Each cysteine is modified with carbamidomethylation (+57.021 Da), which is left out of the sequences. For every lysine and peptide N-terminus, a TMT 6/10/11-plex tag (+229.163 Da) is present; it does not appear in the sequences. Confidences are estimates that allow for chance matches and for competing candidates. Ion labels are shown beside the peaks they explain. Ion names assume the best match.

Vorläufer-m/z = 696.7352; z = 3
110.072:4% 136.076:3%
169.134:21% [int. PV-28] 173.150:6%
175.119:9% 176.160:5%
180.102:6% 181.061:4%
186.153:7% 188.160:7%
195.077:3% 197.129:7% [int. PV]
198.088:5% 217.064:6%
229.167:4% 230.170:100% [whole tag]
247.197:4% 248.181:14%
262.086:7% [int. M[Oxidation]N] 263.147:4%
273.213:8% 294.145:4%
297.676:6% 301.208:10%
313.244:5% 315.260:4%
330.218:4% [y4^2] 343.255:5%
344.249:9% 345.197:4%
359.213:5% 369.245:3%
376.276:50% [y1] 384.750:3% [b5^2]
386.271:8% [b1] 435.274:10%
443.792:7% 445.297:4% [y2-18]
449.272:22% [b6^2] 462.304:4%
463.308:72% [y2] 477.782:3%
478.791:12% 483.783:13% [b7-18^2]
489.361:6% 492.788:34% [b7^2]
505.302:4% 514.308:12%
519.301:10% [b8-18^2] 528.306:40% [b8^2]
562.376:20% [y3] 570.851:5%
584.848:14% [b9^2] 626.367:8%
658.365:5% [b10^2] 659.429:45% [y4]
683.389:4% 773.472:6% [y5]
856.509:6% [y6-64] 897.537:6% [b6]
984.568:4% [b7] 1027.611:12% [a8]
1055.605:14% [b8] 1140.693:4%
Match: RPITAESAIM[Oxidation]NPVSK
Confidence in the match: 99%
Next best: none
Mods: oxidation on M10
Elemental formula: C85[13C]8H160N22[15N]2O27S
Error: +1.1 ppm
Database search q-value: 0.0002
Observed mass: 2087.184 Da
Order taken from the database: P2-A5

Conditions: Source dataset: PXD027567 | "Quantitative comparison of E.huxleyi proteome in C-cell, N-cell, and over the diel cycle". Organism of origin: Emiliania huxleyi. Digested with trypsin. How were the spectra acquired? On Q Exactive HF, using HCD.